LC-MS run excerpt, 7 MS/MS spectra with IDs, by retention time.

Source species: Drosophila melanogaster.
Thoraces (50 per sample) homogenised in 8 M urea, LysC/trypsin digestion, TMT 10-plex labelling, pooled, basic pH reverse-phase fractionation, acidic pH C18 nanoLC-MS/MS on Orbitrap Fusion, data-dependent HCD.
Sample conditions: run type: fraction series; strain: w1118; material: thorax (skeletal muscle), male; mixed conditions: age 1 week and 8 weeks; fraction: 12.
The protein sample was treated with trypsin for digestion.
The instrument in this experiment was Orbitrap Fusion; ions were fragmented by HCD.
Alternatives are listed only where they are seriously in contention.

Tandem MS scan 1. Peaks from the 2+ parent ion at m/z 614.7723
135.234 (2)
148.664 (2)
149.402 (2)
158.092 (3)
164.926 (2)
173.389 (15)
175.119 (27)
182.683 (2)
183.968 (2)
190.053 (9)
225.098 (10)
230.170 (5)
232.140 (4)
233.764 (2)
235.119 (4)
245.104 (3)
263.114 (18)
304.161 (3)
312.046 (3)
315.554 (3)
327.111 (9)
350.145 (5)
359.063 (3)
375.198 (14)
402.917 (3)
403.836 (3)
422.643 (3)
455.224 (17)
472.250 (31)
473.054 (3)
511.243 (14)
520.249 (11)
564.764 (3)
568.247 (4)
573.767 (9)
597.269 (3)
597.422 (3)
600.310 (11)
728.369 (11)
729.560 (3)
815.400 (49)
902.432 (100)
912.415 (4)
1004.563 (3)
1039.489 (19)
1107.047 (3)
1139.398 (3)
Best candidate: [+42.0106]-M[+15.9949]HSSQQPAER
Conf.: firm
Elemental formula: C48H77N17O19S
Taxon: Drosophila melanogaster
Ion assignments: {"y1-NH3": 158.092, "y1": 175.119, "b1": 190.053, "int HS": 225.098, "b2-CH4SO": 263.114, "y2": 304.161, "b2": 327.111, "b3-CH4SO": 350.145, "y3": 375.198, "y4-NH3": 455.224, "y4": 472.250, "y9-H2O++": 511.243, "y9++": 520.249, "y5": 600.310, "y6": 728.369, "y7": 815.400, "y8": 902.432, "y9": 1039.489}

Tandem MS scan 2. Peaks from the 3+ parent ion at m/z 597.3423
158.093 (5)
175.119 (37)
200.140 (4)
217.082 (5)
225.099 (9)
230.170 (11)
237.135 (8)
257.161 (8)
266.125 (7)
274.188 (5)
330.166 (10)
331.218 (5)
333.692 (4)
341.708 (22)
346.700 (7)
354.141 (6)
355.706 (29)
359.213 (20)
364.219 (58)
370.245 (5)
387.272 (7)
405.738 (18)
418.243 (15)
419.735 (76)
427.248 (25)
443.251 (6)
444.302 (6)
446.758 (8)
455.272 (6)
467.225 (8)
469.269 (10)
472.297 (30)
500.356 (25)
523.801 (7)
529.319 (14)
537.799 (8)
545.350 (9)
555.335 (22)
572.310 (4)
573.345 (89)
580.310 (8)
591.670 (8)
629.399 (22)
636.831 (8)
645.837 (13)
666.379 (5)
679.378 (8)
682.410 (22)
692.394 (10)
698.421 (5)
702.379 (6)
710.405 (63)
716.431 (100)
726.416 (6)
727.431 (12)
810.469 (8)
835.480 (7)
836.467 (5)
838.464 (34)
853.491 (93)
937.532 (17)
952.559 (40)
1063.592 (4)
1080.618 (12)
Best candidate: [+229.1629]-ELTHQVHSEILVR
Conf.: firm
Elemental formula: C76[13C]4H133N22[15N]O23
Taxon: Drosophila melanogaster
Ion assignments: {"y1-NH3": 158.093, "y1": 175.119, "int SE": 217.082, "int HS": 225.099, "whole tag": 230.170, "int VH": 237.135, "y2-NH3": 257.161, "int HQ": 266.125, "y2": 274.188, "int SEI": 330.166, "a1": 331.218, "b4-H2O++": 346.700, "int HSE": 354.141, "b4++": 355.706, "b1": 359.213, "y3-NH3": 370.245, "y3": 387.272, "y7-H2O++": 418.243, "b5++": 419.735, "y7++": 427.248, "int SEIL": 443.251, "a2": 444.302, "int HSEI": 467.225, "b6++": 469.269, "b2": 472.297, "y4": 500.356, "b7++": 537.799, "a3": 545.350, "b3-H2O": 555.335, "b8-H2O++": 572.310, "b3": 573.345, "p-NH3+++": 591.670, "y5": 629.399, "b9-H2O++": 636.831, "b9++": 645.837, "a4": 682.410, "b4-H2O": 692.394, "y6-H2O": 698.421, "b10++": 702.379, "b4": 710.405, "y6": 716.431, "a5": 810.469, "y7-H2O": 835.480, "y7-NH3": 836.467, "b5": 838.464, "y7": 853.491, "b6": 937.532, "y8": 952.559, "y9-NH3": 1063.592, "y9": 1080.618}

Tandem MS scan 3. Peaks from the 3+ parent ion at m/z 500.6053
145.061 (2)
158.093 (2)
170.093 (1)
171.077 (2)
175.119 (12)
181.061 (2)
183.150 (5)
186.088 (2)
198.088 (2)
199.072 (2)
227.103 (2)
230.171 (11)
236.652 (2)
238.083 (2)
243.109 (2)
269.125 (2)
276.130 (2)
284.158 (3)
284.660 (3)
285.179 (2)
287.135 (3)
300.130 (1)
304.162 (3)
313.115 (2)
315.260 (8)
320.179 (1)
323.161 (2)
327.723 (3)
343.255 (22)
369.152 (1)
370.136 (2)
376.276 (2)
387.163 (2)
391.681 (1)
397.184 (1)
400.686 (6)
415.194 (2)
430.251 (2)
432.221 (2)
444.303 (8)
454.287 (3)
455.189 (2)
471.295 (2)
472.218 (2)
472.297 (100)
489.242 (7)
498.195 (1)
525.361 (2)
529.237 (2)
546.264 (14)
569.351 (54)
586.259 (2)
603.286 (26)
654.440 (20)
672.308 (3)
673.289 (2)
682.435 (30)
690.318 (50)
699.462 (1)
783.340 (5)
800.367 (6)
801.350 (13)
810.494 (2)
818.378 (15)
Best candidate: [+229.1629]-LEPIQSGGGQER
Conf.: firm
Elemental formula: C60[13C]4H107N18[15N]O22
Taxon: Drosophila melanogaster
Ion assignments: {"int SG": 145.061, "y1-NH3": 158.093, "y1": 175.119, "int GQ": 186.088, "int EP": 227.103, "whole tag": 230.171, "int GGQ": 243.109, "y2-NH3": 287.135, "int GGGQ": 300.130, "y2": 304.162, "a1": 315.260, "b1": 343.255, "y8-H2O++": 400.686, "y3-NH3": 415.194, "y3": 432.221, "a2": 444.303, "b2-H2O": 454.287, "y4-NH3": 472.218, "b2": 472.297, "y4": 489.242, "y5-NH3": 529.237, "y5": 546.264, "b3": 569.351, "y6-NH3": 586.259, "y6": 603.286, "a4": 654.440, "y7-H2O": 672.308, "y7-NH3": 673.289, "b4": 682.435, "y7": 690.318, "y8-H2O": 800.367, "y8-NH3": 801.350, "b5": 810.494, "y8": 818.378}

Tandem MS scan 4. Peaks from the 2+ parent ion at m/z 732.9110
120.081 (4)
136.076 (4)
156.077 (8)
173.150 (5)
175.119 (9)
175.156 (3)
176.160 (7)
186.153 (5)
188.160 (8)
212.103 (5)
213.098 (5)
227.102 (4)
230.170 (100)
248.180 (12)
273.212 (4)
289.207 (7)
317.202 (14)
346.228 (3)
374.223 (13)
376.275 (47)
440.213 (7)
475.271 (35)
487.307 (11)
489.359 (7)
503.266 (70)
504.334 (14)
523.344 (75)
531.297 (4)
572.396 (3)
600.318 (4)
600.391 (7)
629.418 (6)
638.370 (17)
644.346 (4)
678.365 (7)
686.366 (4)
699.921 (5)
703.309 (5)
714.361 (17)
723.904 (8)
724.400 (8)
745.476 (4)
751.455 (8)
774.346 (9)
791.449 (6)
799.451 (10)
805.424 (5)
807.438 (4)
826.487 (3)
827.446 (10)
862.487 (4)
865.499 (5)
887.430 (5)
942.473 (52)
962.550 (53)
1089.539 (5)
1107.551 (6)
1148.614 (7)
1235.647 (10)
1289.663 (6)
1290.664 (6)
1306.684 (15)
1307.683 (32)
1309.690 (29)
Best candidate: [+229.1629]-SGEPNLDFK[+229.1629]
Conf.: firm
Elemental formula: C60[13C]8H107N13[15N]2O20
Taxon: Drosophila melanogaster
Ion assignments: {"Imm-F": 120.081, "int PN": 212.103, "int EP": 227.102, "whole tag": 230.170, "a1": 289.207, "b1": 317.202, "a2": 346.228, "b2": 374.223, "y1": 376.275, "int PNLD": 440.213, "a3": 475.271, "b3": 503.266, "y2": 523.344, "b4": 600.318, "y3": 638.370, "a5": 686.366, "b5": 714.361, "p-H2O++": 723.904, "p-NH3++": 724.400, "y4": 751.455, "a6": 799.451, "b6": 827.446, "y5": 865.499, "b7": 942.473, "y6": 962.550, "b8": 1089.539, "y8": 1148.614}

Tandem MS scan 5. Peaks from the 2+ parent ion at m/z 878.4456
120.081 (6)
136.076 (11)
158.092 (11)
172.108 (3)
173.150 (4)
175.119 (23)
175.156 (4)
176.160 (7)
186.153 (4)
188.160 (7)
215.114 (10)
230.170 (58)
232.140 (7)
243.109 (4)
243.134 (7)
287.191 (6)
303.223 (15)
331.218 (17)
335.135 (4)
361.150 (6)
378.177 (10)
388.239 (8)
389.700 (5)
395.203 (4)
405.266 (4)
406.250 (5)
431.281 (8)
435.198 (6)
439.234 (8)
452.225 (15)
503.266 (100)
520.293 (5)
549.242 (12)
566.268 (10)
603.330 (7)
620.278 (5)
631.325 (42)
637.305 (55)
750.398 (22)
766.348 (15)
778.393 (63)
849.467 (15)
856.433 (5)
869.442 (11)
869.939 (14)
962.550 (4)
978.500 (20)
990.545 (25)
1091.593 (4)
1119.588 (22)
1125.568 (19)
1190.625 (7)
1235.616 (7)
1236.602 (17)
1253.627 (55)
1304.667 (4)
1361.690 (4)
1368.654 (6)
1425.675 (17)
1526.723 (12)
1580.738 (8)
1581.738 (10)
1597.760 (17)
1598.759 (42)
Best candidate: [+229.1629]-TGDQFVLEANGYGR
Conf.: firm
Elemental formula: C74[13C]4H119N20[15N]O25
Taxon: Drosophila melanogaster
Ion assignments: {"Imm-F": 120.081, "Imm-Y": 136.076, "y1-NH3": 158.092, "y1": 175.119, "y2-NH3": 215.114, "whole tag": 230.170, "y2": 232.140, "int ANG": 243.109, "int LE": 243.134, "a1": 303.223, "b1": 331.218, "int NGY": 335.135, "y3-NH3": 378.177, "b2": 388.239, "y3": 395.203, "y4-NH3": 435.198, "y4": 452.225, "b3": 503.266, "y5-NH3": 549.242, "y5": 566.268, "a4": 603.330, "y6-NH3": 620.278, "b4": 631.325, "y6": 637.305, "a5": 750.398, "y7": 766.348, "b5": 778.393, "p-H2O++": 869.442, "p-NH3++": 869.939, "a7": 962.550, "y9": 978.500, "b7": 990.545, "a8": 1091.593, "b8": 1119.588, "y10": 1125.568, "b9": 1190.625, "y11-H2O": 1235.616, "y11-NH3": 1236.602, "y11": 1253.627, "b10": 1304.667, "b11": 1361.690, "y12": 1368.654, "y13": 1425.675}

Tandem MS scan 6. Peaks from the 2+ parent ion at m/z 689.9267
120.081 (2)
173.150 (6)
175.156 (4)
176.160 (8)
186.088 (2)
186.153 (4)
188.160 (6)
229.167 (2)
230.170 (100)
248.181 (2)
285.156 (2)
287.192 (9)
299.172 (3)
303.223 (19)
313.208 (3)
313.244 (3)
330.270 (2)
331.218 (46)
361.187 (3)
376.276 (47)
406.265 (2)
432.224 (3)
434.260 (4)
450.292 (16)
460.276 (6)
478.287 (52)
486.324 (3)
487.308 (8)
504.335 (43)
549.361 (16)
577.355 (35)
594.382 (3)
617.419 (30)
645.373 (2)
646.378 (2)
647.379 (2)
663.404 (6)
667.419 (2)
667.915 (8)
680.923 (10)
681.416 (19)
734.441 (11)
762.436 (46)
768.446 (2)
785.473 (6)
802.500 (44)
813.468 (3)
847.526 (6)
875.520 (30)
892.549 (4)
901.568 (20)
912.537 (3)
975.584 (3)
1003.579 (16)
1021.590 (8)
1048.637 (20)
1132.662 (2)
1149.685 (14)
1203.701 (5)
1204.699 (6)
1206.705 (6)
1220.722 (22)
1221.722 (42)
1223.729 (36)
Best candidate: [+229.1629]-TFVNALQK[+229.1629]
Conf.: firm
Elemental formula: C58[13C]8H109N13[15N]2O16
Taxon: Drosophila melanogaster
Ion assignments: {"Imm-F": 120.081, "int NA": 186.088, "whole tag": 230.170, "int VNA": 285.156, "int NAL": 299.172, "a1": 303.223, "b1": 331.218, "int FVN": 361.187, "y1": 376.276, "int FVNA": 432.224, "a2": 450.292, "b2-H2O": 460.276, "b2": 478.287, "y2-H2O": 486.324, "y2-NH3": 487.308, "y2": 504.335, "a3": 549.361, "b3": 577.355, "y3": 617.419, "p-H2O++": 680.923, "p-NH3++": 681.416, "a5": 734.441, "b5": 762.436, "y5-NH3": 785.473, "y5": 802.500, "a6": 847.526, "b6": 875.520, "y6": 901.568, "a7": 975.584, "b7": 1003.579, "y7": 1048.637}

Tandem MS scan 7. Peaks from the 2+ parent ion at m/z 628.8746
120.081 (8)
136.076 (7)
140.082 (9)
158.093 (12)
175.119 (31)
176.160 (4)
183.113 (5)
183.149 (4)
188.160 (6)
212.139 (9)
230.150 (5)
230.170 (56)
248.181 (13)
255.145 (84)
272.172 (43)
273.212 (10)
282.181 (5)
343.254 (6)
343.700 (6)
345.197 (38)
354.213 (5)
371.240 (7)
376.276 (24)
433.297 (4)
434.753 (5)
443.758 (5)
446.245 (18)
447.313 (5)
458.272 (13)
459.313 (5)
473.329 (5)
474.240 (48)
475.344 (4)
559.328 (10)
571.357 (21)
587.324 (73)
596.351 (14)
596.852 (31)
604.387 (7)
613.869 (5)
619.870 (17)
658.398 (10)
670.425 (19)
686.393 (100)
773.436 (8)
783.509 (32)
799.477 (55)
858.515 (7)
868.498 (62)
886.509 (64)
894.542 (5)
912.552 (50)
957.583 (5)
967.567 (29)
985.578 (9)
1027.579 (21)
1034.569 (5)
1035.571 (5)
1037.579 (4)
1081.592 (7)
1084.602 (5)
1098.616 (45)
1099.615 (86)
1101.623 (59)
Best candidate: [+229.1629]-DELVLSVPR
Conf.: firm
Elemental formula: C53[13C]4H98N13[15N]O17
Taxon: Drosophila melanogaster
Ion assignments: {"y1-NH3": 158.093, "y1": 175.119, "whole tag": 230.170, "y2-NH3": 255.145, "y2": 272.172, "b1": 345.197, "y3-NH3": 354.213, "y3": 371.240, "a2": 446.245, "y4": 458.272, "b2": 474.240, "a3": 559.328, "y5": 571.357, "b3": 587.324, "p-H2O++": 619.870, "a4": 658.398, "y6": 670.425, "b4": 686.393, "y7": 783.509, "b5": 799.477, "a6": 858.515, "b6-H2O": 868.498, "b6": 886.509, "y8-H2O": 894.542, "y8": 912.552, "a7": 957.583, "b7-H2O": 967.567, "b7": 985.578}